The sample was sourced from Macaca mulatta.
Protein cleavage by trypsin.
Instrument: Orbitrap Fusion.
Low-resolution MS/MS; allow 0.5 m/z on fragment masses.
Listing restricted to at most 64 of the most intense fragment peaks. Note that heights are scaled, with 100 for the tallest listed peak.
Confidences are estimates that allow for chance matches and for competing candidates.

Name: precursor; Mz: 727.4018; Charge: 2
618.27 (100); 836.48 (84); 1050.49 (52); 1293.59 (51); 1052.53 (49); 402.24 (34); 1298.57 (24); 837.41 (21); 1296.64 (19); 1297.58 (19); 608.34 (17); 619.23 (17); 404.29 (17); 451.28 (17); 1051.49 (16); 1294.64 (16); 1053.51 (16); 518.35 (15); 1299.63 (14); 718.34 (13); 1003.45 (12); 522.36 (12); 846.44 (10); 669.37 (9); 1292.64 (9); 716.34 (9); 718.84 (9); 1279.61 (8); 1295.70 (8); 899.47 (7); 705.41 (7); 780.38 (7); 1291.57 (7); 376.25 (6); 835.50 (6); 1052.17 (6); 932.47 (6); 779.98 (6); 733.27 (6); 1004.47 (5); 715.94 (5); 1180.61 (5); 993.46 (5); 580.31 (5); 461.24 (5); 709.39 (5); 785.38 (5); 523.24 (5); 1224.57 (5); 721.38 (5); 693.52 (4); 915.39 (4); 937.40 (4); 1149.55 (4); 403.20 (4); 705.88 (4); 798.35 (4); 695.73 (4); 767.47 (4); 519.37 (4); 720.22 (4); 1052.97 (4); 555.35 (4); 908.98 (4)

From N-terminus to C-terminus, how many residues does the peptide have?
10 residues.

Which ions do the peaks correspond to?
376.25 a1 | 402.24 y3 | 403.20 y3 isotope | 404.29 b1 | 461.24 b2 | 580.31 a3 | 608.34 b3 | 618.27 y5 | 619.23 y5 isotope | 693.52 a4 | 716.34 y6-NH3 | 718.34 prec-H2O 2+ | 721.38 b4 | 733.27 y6 | 836.48 b5 | 837.41 b5 isotope | 846.44 y7 | 937.40 b6 | 993.46 y8 | 1050.49 y9 | 1051.49 y9 isotope | 1052.53 b7 | 1180.61 b8 | 1279.61 b9

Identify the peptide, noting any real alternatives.
(tmtpro)-VGFIDTDQVR - 99%

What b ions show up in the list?
b1, b2, b3, b4, b5, b6, b7, b8 and b9.

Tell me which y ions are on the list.
y3, y5, y6, y7, y8 and y9.